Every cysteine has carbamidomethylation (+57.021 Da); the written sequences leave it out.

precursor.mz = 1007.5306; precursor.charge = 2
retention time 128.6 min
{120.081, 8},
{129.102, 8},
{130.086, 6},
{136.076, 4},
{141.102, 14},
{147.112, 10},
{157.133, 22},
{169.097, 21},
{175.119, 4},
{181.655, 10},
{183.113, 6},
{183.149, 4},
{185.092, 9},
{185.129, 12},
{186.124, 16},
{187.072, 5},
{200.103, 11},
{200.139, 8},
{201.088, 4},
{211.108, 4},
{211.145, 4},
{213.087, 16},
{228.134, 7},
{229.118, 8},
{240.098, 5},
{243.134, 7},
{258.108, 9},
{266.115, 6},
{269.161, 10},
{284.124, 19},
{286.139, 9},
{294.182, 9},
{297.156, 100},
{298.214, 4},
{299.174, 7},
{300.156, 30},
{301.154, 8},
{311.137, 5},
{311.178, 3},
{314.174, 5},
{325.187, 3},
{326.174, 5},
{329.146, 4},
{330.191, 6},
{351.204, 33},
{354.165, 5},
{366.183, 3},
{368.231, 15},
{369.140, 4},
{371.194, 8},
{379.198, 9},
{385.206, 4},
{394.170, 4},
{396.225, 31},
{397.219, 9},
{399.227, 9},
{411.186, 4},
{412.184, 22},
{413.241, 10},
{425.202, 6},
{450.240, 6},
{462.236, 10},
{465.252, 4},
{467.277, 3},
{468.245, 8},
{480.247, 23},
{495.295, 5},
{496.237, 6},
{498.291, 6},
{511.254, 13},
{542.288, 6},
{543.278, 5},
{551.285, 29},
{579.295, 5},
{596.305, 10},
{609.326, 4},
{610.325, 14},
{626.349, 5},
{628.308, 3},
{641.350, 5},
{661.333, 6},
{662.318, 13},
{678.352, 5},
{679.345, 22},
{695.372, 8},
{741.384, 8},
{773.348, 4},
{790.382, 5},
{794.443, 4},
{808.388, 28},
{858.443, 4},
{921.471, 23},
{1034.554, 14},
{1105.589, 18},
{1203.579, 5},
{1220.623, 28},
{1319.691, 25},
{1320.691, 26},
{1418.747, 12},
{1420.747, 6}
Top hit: ALDPAQVVDALLEQAEGFK (confident, 99%)
Chemical formula: C90H144N22O30
Theoretical neutral mass: 2013.0419 Da
Bonds covered: 16 of 18
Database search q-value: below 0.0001
From protein: Adenylosuccinate synthetase (purA, P9WHN3)
Location: 180-198
Taxon: Mycobacterium tuberculosis
Stretches of unproven order: A1-L2, P4-A5
Interpreted peaks: {"120.081": "immonium F", "129.102": "y1-H2O", "130.086": "y1-NH3", "141.102": "internal PA-CO", "147.112": "y1", "157.133": "a2", "169.097": "internal PA", "185.092": "internal DP-CO", "185.129": "b2", "187.072": "internal DA", "200.103": "internal AQ", "200.139": "internal QV-CO", "201.088": "internal AE", "213.087": "internal DP", "228.134": "internal QV", "229.118": "internal LD", "240.098": "internal EQ-H2O", "243.134": "internal LE", "258.108": "internal EQ", "284.124": "internal DPA", "286.139": "internal VDA", "294.182": "y2", "297.156": "internal PAQ", "298.214": "internal ALL", "299.174": "internal AQV", "300.156": "b3", "311.137": "internal EQA-H2O", "314.174": "internal VVD", "326.174": "internal LDP", "329.146": "internal EQA", "351.204": "y3", "371.194": "internal LEQ", "379.198": "b4-H2O", "385.206": "internal VVDA", "396.225": "internal PAQV", "399.227": "internal VDAL", "412.184": "internal DPAQ", "413.241": "internal DALL", "450.240": "b5-H2O", "462.236": "y4-H2O", "468.245": "b5", "480.247": "y4", "495.295": "internal PAQVV", "551.285": "y5", "596.305": "b6", "610.325": "internal PAQVVD", "661.333": "y6-H2O", "662.318": "y6-NH3", "678.352": "b7-NH3", "679.345": "y6", "695.372": "b7", "790.382": "y7-H2O", "794.443": "b8", "808.388": "y7", "921.471": "y8", "1034.554": "y9", "1105.589": "y10", "1203.579": "y11-NH3", "1220.623": "y11", "1319.691": "y12", "1320.691": "y12 M+1", "1418.747": "y13"}

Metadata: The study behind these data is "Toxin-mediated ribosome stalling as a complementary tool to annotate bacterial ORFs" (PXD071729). Species of origin: Mycobacterium tuberculosis H37Rv. The protein sample was treated with trypsin for digestion. The spectra were recorded on Orbitrap Eclipse.